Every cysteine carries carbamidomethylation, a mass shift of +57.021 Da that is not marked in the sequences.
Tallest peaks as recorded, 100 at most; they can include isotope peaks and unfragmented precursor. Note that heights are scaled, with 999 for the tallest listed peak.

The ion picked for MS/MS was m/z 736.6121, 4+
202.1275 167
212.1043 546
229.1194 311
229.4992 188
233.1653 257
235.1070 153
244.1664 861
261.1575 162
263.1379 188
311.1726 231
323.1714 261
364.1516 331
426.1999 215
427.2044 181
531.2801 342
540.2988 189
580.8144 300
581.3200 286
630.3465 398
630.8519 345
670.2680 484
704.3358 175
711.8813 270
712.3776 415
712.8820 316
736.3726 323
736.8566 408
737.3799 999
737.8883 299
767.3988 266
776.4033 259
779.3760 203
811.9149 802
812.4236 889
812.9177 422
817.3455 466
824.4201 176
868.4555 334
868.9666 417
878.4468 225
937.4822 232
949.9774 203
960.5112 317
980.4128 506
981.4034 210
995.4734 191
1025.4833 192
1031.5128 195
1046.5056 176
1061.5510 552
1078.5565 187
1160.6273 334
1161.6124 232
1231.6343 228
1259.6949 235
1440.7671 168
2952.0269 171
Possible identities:
- DIPNVDEDFYLAEYVVTNHQLSHPK	0.90
Mods: none
Elemental formula: C133H195N33O43
Observed mass: 2942.419 Da
Ion assignments: y2 = 244.1664; y8 = 960.5112; y9 = 1061.5510; y9²⁺ = 531.2801; y10 = 1160.6273; y10²⁺ = 580.8144; y11 = 1259.6949; y11²⁺ = 630.3465; y12²⁺ = 711.8813; y13²⁺ = 776.4033; y14²⁺ = 811.9149; y15²⁺ = 868.4555; b2 = 229.1194; y13-H2O²⁺ = 767.3988; int(PNV) = 311.1726; int(AEY) = 364.1516; int(PNVD) = 426.1999; int(PNVDED) = 670.2680; y10²⁺ M+1 = 581.3200; y11²⁺ M+1 = 630.8519; y12²⁺ M+1 = 712.3776; y12²⁺ M+2 = 712.8820; y14²⁺ M+1 = 812.4236

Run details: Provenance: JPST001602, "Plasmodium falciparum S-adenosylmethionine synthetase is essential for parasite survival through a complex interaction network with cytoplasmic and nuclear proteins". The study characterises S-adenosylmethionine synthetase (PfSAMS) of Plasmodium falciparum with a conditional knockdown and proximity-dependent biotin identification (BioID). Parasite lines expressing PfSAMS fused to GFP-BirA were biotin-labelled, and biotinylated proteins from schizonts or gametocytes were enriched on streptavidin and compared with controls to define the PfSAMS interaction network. The protein sample was treated with trypsin for digestion. Precursors were fragmented using HCD.